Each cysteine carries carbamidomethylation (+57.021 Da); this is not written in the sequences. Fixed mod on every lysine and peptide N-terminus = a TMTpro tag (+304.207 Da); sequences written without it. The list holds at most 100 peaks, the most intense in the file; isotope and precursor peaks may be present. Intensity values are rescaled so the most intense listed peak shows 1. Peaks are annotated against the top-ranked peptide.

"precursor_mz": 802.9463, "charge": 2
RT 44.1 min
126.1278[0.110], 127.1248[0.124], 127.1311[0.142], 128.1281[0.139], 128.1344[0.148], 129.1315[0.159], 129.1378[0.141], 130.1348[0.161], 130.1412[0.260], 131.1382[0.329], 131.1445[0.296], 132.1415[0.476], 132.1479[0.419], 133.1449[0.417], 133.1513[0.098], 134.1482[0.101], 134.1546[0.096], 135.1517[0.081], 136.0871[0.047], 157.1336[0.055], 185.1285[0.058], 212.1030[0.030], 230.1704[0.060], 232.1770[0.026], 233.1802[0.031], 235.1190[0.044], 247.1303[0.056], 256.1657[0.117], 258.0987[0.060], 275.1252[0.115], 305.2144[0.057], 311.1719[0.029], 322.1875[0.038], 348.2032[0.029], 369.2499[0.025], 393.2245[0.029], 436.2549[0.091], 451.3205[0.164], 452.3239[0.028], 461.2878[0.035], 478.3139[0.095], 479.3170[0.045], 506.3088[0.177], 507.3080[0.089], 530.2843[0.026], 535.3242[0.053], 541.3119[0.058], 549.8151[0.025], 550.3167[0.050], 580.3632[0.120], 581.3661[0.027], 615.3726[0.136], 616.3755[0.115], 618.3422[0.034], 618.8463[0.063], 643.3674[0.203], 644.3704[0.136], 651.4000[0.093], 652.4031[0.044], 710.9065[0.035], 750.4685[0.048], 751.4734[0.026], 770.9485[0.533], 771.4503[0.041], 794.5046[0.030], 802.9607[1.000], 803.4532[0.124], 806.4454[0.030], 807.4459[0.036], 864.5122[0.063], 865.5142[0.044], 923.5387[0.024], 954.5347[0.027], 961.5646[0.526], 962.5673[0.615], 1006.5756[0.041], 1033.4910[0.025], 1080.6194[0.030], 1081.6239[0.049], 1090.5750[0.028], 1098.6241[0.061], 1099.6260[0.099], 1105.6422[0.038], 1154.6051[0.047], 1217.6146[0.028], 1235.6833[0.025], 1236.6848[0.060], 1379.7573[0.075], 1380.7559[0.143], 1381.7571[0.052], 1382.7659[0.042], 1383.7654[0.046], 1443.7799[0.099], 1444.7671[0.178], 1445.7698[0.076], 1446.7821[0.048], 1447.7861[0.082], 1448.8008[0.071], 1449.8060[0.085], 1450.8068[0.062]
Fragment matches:
451.3205  y1+
580.3632  y2+
923.5387  y5+
436.2549  b1+
535.3242  b2+
1006.5756  y6-CH4SO+
1105.6422  y7-CH4SO+
1090.5750  b7-CH4SO+
770.9485  precursor-CH4SO++
305.2144  intact tag
126.1278  reporter ion
127.1248  reporter ion
127.1311  reporter ion
128.1281  reporter ion
128.1344  reporter ion
129.1315  reporter ion
129.1378  reporter ion
130.1348  reporter ion
130.1412  reporter ion
131.1382  reporter ion
131.1445  reporter ion
132.1415  reporter ion
132.1479  reporter ion
133.1449  reporter ion
133.1513  reporter ion
134.1482  reporter ion
134.1546  reporter ion
135.1517  reporter ion
452.3239  y1+ M+1
581.3661  y2+ M+1
771.4503  precursor-CH4SO++ M+1
Leading candidate: MVM(ox)ETIEK
Probability: 90%
Mods: oxidation on M3
Chemical formula: C57[13C]14H123N11[15N]4O21S2
Calculated monoisotopic mass: 1603.8810 Da
Precursor error: -1.9 ppm
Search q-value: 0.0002
Organism: Mus musculus
Neutral mass: 1603.878 Da

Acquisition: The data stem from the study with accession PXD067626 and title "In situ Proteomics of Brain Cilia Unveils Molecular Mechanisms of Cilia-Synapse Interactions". Origin (species): Mus musculus. Sample details: extract: streptavidin-enriched biotinylated proteins; fraction: fraction 5. The proteins had been digested by trypsin. Spectra were acquired by HCD fragmentation.